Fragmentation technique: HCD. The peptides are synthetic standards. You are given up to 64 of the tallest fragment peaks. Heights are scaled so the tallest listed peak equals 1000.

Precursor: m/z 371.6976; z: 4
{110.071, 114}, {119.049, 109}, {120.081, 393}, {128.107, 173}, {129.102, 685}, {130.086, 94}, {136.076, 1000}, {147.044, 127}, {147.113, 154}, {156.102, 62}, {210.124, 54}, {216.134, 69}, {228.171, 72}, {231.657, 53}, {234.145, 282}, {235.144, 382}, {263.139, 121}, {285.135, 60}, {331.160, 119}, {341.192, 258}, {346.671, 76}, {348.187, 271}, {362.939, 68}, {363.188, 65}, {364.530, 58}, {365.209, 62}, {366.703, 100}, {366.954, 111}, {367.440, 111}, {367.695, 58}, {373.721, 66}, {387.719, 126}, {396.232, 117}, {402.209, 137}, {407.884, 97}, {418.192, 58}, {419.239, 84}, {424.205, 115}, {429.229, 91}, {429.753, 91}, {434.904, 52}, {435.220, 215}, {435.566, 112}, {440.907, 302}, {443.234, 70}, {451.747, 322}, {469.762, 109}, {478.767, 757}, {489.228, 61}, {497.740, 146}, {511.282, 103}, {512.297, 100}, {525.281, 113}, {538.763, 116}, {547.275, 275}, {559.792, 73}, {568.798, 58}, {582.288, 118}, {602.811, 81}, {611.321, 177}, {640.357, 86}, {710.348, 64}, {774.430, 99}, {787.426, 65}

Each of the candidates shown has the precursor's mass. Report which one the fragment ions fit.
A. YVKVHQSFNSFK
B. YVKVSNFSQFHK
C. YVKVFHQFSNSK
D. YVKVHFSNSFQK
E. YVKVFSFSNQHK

C, namely YVKVFHQFSNSK.

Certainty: 0.99
Peak assignments:
* 147.11 = y1
* 234.15 = y2
* 348.19 = y3
* 435.22 = y4
* 582.29 = y5
* 710.35 = y6
* 424.21 = y7^2
* 497.74 = y8^2
* 547.28 = y9^2
* 611.32 = y10^2
* 407.88 = y10^3
* 440.91 = y11^3
* 263.14 = b2
* 774.43 = b6
* 387.72 = b6^2
* 451.75 = b7^2
* 525.28 = b8^2
* 568.80 = b9^2
* 129.10 = y1-18
* 130.09 = y1-17
* 216.13 = y2-18
* 331.16 = y3-17
* 418.19 = y4-17
* 346.67 = y6-18^2
* 489.23 = y8-17^2
* 538.76 = y9-17^2
* 602.81 = y10-17^2
* 443.23 = b7-17^2
* 559.79 = b9-18^2
* 235.14 = a2
* 367.44 = prec-17^4
* 228.17 = int(VK)
* 285.14 = int(FH)
* 512.30 = int(KVFH)
* 110.07 = Imm-H
* 120.08 = Imm-F
* 136.08 = Imm-Y